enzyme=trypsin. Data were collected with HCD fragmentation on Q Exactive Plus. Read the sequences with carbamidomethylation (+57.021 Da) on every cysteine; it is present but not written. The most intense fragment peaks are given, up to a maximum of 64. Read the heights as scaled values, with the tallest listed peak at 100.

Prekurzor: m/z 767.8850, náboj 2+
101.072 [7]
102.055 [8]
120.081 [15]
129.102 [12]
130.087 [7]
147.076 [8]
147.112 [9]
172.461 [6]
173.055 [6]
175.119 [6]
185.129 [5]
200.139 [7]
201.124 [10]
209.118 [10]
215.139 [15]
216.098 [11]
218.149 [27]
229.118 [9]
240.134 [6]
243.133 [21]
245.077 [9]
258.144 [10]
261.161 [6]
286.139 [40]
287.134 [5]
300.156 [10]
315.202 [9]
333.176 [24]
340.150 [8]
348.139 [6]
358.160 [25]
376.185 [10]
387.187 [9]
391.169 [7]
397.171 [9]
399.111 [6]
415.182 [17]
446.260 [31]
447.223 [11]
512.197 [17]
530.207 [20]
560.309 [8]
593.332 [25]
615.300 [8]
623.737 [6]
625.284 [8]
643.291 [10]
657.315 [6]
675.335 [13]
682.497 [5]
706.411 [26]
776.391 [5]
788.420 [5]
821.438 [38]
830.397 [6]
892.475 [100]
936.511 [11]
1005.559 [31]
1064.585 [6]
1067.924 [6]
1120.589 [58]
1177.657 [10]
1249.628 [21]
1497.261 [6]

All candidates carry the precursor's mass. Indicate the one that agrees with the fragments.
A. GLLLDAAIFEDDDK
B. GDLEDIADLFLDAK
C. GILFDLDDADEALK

Pick B, GDLEDIADLFLDAK. The number of matched b and y ions is 1 for A, 16 for B and 1 for C.

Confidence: high, 99%
Interpreted peaks:
147.112	y1
218.149	y2
333.176	y3
446.260	y4
593.332	y5
706.411	y6
821.438	y7
892.475	y8
1005.559	y9
1120.589	y10
1249.628	y11
173.055	b2
286.139	b3
415.182	b4
530.207	b5
643.291	b6
129.102	y1-18
130.087	y1-17
200.139	y2-18
201.124	y2-17
397.171	b4-18
512.197	b5-18
625.284	b6-18
258.144	a3
387.187	a4
615.300	a6
185.129	int. IA
215.139	int. LE-28
229.118	int. DL
243.133	int. LE
245.077	int. ED
261.161	int. LF
300.156	int. DIA
340.150	int. DLE-18
358.160	int. DLE
376.185	int. DLF
447.223	int. ADLF
102.055	immonium E
120.081	immonium F